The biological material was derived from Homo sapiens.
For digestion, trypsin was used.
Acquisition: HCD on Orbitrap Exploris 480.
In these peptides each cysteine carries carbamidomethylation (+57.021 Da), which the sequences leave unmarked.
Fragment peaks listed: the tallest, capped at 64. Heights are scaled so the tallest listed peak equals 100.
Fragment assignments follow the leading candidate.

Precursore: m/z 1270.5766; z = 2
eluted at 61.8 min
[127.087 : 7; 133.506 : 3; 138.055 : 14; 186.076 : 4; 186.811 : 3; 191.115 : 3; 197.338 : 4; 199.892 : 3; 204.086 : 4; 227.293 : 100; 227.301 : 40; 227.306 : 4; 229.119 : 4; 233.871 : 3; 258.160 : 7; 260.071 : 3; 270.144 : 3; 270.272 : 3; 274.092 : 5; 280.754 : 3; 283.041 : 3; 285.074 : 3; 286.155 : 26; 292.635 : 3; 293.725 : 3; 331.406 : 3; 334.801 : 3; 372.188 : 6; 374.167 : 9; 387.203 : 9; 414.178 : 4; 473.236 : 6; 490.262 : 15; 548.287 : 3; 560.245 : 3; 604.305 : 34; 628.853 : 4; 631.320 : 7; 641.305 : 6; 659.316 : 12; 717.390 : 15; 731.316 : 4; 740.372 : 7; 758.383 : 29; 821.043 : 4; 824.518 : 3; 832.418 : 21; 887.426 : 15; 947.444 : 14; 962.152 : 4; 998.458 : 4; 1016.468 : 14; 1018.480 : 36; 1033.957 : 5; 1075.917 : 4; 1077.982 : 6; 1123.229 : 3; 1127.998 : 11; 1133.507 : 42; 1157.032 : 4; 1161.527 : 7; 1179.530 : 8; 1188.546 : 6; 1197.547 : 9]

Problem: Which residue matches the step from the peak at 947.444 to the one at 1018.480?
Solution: The two peaks differ by 71.036; this matches alanine (A), residue mass 71.037.

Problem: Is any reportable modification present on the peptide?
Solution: Modifications to report: none.

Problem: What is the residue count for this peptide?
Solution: Residues: 22.

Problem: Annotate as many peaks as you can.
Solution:
490.262 y4
604.305 y5 +N
717.390 y6 +I
832.418 y7 +D
947.444 y8 +D
1018.480 y9 +A
1133.507 y10 +D
1033.957 y18(2+)
1127.998 y20(2+) +TS
286.155 b2 +VW
387.203 b3 +T
659.316 b6 +SGQ
758.383 b7 +V
887.426 b8 +E
1016.468 b9 +E
1179.530 b10 +Y
229.119 y2-H2O
473.236 y4-NH3
641.305 b6-H2O
740.372 b7-H2O
998.458 b9-H2O
1161.527 b10-H2O
1188.546 b21-NH3(2+)
258.160 a2
631.320 a6
372.188 int. SGQV
374.167 int. TSGQ

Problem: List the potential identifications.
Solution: VWTSGQVEEYDLDADDINSRVE [99%]

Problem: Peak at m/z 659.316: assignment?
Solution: m/z 659.316 = b6; the first 6 residues (VWTSGQ), charge 1+.